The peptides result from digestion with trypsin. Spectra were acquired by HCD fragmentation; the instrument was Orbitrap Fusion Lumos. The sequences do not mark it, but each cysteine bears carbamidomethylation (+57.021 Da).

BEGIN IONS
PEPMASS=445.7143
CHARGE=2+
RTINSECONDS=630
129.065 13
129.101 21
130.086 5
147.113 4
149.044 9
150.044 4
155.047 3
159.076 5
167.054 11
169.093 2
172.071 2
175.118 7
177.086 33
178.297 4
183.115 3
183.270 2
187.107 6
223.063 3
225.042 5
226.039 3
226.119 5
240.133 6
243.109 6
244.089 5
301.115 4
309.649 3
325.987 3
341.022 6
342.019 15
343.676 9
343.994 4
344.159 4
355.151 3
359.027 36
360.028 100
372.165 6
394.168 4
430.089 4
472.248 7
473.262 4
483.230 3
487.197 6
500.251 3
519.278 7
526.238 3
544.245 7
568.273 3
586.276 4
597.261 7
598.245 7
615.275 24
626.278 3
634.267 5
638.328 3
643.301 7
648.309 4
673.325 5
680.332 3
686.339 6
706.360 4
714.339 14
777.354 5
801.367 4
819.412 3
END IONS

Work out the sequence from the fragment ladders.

The precursor at m/z 445.7143 with charge 2+ has a neutral mass of 889.414 Da.

Beginning at water plus a proton (19.018), read the y ions from the C-terminus:
y2 177.086: +158.068 = a gap that may be A + S, or G + T (this step gives no order)
y 519.278: +342.192 = a gap that may be R + W (this step gives no order)
y 648.309: +129.031 = E
The last y ion falls 242.11 short of MH+, which corresponds to a gap that may be E + L/I, or N + Q (this step gives no order)

b ions in order from the N-terminus, measured from a proton (1.007):
b 129.065: +128.058 = a gap that may be Q, or A + G (this step gives no order)
b 243.109: +114.044 = N
b 500.251: +257.142 = a gap that may be E + K, or R + T (this step gives no order)
b 615.275: +115.024 = D
b 714.339: +99.064 = V
b 801.367: +87.028 = S
From the last b ion to the whole peptide (MH+ - H2O): 71.04 = A

Given the precursor mass, the b ion at 500.251 and the y ion at 519.278 break bonds that are 128.10 apart: K

Reading, N- to C-terminus: <128.058>NEKDVSA (unresolved stretches are given as masses).

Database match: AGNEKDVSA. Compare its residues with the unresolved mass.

AG accounts for the 128.058 gap (calc. 128.059).
Total: 889.414 Da calculated, 889.414 Da from the precursor.

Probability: 99%
Fragment assignments:
129.065 → b2
159.076 → y2-H2O
177.086 → y2
243.109 → b3
301.115 → int. GNE
472.248 → a5
500.251 → b5
519.278 → y5
597.261 → b6-H2O
598.245 → b6-NH3
615.275 → b6
648.309 → y6
714.339 → b7
801.367 → b8